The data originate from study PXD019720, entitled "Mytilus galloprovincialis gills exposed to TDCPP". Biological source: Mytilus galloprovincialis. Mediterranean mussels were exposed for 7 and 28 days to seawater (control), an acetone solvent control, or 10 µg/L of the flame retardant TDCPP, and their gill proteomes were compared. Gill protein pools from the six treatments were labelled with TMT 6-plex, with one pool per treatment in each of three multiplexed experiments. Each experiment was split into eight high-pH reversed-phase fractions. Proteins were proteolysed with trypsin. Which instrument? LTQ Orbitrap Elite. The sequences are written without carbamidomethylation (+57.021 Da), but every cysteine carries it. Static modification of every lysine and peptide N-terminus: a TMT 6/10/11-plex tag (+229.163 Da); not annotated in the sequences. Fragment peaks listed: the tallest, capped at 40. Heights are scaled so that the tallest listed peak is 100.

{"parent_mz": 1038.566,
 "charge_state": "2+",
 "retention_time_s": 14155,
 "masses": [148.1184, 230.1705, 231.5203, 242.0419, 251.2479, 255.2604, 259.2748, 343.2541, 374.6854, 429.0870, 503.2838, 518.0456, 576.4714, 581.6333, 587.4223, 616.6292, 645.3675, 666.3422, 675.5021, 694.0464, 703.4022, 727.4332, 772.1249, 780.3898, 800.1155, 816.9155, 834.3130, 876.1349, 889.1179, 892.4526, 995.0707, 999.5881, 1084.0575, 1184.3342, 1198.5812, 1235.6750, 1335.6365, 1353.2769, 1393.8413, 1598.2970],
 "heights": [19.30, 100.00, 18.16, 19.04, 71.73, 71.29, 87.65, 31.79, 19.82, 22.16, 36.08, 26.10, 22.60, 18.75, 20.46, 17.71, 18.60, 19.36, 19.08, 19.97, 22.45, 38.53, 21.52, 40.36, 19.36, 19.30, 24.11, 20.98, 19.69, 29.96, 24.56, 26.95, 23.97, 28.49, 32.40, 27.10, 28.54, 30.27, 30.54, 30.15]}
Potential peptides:
1) ICYNVLLEDFFGK [90%]
Modifications: only the fixed ones | Chemical formula: C92[13C]8H152N18[15N]2O25S | Theoretical neutral mass: 2075.1167 Da | Intensity explained: 22% | Backbone bonds with an ion: 5 of 12 | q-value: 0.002 | Precursor neutral mass: 2075.117 Da | Order not fixed by the main ion series: V5-D9, F10-K13
Matched peaks:
230.1705: tag ion
780.3898: b4
727.4332: y4
503.2838: b2
343.2541: b1
666.3422: b3